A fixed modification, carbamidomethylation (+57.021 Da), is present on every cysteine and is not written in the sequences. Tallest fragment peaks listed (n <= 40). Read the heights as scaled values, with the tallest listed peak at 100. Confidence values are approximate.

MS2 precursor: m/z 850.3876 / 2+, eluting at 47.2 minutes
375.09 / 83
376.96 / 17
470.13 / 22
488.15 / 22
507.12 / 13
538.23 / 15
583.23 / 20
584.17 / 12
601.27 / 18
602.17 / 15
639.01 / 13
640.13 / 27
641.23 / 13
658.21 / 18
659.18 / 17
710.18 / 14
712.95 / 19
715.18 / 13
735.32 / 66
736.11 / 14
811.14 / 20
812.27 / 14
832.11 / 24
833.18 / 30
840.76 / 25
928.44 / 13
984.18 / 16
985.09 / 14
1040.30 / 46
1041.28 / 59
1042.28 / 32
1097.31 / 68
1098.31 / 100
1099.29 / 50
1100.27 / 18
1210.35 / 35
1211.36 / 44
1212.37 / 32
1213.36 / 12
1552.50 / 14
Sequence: no peptide assigned
Measured neutral mass: 1698.761 Da

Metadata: Peptides were produced with trypsin as the protease. Fragmented by CID. Fragments were measured at unit resolution, so match them within 0.5 m/z.